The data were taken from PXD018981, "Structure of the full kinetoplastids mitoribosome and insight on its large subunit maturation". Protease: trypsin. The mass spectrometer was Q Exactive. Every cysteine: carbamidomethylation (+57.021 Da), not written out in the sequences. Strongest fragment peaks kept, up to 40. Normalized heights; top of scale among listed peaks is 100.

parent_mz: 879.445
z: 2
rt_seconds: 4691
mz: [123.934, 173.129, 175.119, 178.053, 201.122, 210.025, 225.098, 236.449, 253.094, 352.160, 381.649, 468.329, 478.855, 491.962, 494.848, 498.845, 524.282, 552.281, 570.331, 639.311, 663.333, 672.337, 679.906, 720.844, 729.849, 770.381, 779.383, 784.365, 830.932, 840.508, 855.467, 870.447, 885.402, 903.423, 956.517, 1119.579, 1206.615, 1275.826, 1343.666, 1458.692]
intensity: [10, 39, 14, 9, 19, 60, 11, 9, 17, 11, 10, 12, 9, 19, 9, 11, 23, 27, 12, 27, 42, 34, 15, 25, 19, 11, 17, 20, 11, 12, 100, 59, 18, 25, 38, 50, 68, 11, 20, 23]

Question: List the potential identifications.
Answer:
1. SIVDHSYTPTSGPLQR - near certain

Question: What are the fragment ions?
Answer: 175.119 y1 | 570.331 y5 | 855.467 y8 | 956.517 y9 | 1119.579 y10 | 1206.615 y11 | 1343.666 y12 | 672.337 y12^2 | 1458.692 y13 | 729.849 y13^2 | 779.383 y14^2 | 201.122 b2 | 552.281 b5 | 639.311 b6 | 903.423 b8 | 663.333 y12-H2O^2 | 720.844 y13-H2O^2 | 770.381 y14-H2O^2 | 784.365 b7-H2O | 885.402 b8-H2O | 173.129 a2 | 524.282 a5 | 870.447 p-H2O^2 | 225.098 int. HS | 253.094 int. DH | 352.160 int. VDH

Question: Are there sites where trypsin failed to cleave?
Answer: Missed sites: 0.

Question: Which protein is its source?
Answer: Uncharacterized protein (ECC02_005518, A0A7J6Y4Y3, Trypanosoma cruzi), residues 325 to 340; number of other genes with the same peptide: 3.

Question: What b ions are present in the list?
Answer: b2, b5, b6 and b8.

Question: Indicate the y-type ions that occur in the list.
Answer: y1, y5, y8, y9, y10, y11, y12, y13 and y14.